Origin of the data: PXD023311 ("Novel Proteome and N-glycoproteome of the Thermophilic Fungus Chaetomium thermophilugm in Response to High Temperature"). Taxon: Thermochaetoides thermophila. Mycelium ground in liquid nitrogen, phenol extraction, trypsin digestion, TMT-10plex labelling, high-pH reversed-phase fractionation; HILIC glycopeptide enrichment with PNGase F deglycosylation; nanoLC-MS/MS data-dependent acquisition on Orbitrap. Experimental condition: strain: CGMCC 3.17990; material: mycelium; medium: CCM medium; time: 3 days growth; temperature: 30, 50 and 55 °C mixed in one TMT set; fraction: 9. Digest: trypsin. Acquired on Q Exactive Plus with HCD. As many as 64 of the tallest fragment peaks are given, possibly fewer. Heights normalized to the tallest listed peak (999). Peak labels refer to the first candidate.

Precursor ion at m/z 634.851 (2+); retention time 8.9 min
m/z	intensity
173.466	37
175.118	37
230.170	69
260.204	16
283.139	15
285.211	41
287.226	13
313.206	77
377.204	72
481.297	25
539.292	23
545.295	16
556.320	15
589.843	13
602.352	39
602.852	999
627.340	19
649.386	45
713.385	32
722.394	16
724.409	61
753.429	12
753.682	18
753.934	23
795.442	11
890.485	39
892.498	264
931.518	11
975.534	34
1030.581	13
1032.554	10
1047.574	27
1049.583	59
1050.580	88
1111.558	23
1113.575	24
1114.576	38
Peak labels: 175.118 y(1) | 556.320 y(5) | 724.409 y(7) | 795.442 y(8) | 892.498 y(9) | 377.204 b(1) | 545.295 b(3) | 713.385 b(5) | 539.292 y(5)-NH3 | 481.297 b(3)-CH4SO | 649.386 b(5)-CH4SO | 931.518 b(8)-CH4SO | 1030.581 b(9)-CH4SO | 602.852 p-CH4SO++ | 283.139 int PGQ | 230.170 cleaved tag
Sequence: [+229.1629]-M[+15.9949]PAPAPGQVR [confident]
Intensity explained: 72%
Bond coverage: 5 of 9
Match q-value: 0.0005
From protein: non-specific serine/threonine protein kinase (CTHT_0053150, G0SDV7)
Protein positions: 221-230
Organism: Chaetomium thermophilum